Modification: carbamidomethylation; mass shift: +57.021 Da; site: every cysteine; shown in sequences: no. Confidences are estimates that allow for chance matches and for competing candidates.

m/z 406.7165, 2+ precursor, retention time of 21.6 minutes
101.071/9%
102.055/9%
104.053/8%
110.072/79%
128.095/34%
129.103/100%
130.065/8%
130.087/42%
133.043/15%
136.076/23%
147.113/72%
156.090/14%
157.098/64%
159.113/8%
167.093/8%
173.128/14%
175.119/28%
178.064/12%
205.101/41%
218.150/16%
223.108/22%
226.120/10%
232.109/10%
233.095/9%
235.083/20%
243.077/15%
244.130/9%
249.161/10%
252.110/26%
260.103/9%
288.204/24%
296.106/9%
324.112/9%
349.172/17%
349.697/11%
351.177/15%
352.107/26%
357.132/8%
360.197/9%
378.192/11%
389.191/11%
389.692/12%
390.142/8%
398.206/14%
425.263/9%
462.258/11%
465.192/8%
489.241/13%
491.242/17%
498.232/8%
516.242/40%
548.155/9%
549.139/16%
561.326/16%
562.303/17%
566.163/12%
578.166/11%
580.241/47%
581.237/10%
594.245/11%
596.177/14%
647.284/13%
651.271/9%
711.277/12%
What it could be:
#1 NHVISDK: secure, 98%
Modified residues: none | Explained intensity: 35% | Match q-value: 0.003 | From protein: Cullin-4A (CUL4A, A0A8V0YR74) | Protein positions: 184-190 | Observed mass: 811.418 Da
Fragment annotation: immonium H at 110.072 | y1-18 at 129.103 | y1-17 at 130.087 | y1 at 147.113 | b2-17 at 235.083 | y2-18 at 244.130 | b2 at 252.110 | y3 at 349.172 | y6(2+) at 349.697 | b3 at 351.177 | precursor-17(2+) at 398.206 | y4 at 462.258 | y5 at 561.326

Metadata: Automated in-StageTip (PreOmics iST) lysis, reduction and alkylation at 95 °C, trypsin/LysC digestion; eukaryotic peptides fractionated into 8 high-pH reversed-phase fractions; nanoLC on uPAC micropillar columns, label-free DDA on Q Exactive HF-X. Conditions of this sample: organism: Gallus gallus; fraction: high-pH fraction 7. The digest was prepared with trypsin. Fragmentation: HCD.